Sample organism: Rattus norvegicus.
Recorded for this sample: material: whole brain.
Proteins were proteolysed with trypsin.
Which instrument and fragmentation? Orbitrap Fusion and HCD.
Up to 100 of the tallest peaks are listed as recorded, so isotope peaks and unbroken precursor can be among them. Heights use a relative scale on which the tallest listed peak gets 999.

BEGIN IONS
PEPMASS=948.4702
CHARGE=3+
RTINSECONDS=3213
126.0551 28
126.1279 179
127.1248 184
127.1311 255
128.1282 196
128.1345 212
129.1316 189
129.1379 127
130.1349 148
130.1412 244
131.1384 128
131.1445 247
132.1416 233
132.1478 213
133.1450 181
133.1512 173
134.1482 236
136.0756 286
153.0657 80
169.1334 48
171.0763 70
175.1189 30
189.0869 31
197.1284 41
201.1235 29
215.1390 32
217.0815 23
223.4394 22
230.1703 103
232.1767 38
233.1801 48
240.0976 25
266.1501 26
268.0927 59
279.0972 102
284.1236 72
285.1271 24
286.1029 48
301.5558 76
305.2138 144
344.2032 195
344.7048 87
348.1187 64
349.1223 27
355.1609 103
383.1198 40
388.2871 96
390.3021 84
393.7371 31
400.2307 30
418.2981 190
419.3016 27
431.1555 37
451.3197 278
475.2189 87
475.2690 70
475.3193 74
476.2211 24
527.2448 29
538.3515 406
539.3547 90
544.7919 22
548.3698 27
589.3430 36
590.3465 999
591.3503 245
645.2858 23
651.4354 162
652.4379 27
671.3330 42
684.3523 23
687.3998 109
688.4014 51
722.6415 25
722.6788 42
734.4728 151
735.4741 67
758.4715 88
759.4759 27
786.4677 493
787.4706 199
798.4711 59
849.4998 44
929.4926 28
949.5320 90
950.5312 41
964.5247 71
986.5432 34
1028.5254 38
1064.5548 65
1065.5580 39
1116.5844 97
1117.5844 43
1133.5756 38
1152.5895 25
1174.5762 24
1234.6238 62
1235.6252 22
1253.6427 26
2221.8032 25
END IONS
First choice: (+304.21)-LGDPVYDSTISESM(+15.99)DDM(+15.99)LSK(+304.21)
How sure: good
Theoretical neutral mass: 2842.3749 Da; Precursor error: +4.9 ppm; Matched intensity: 79%; Backbone bonds with an ion: 11 of 19; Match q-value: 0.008; From protein: Glutathione hydrolase 7 (Ggt7, Q99MZ4); Protein positions: 422-441; Taxon: Rattus norvegicus; Neutral mass: 2842.389 Da; Order not fixed by the main ion series: Y6-D7, S8-M14
Interpreted peaks: 590.3465 = b3 | 786.4677 = b5 | 538.3515 = y2 | 136.0756 = imm. Y | 451.3197 = y1 | 127.1311 = reporter | 131.1445 = reporter | 591.3503 = b3 13C | 130.1412 = reporter | 134.1482 = reporter | 132.1416 = reporter | 132.1478 = reporter | 128.1345 = reporter | 787.4706 = b5 13C | 128.1282 = reporter | 418.2981 = b1 | 129.1316 = reporter | 127.1248 = reporter | 133.1450 = reporter | 126.1279 = reporter | 133.1512 = reporter | 651.4354 = y3 | 734.4728 = y4-CH4SO | 130.1349 = reporter | 305.2138 = tag ion | 131.1384 = reporter | 129.1379 = reporter | 687.3998 = b4 | 279.0972 = internal YD | 539.3547 = y2 13C | 758.4715 = a5 | 475.2189 = internal DPVY | 390.3021 = a1 | 475.3193 = b2 | 964.5247 = y6-CH4SO | 171.0763 = internal ST-H2O | 735.4741 = y4-CH4SO 13C | 1064.5548 = b7 | 1234.6238 = b9-H2O | 798.4711 = y4 | 688.4014 = b4 13C | 169.1334 = internal PV-CO | 849.4998 = y5-CH4SO | 197.1284 = internal PV | 1065.5580 = b7 13C | 1133.5756 = b8-H2O | 1028.5254 = y6 | 215.1390 = internal TI | 189.0869 = internal ST | 201.1235 = internal IS | 759.4759 = a5 13C | 652.4379 = y3 13C | 419.3016 = b1 13C | 476.2211 = internal DPVY 13C | 217.0815 = internal SE | 1235.6252 = b9-H2O 13C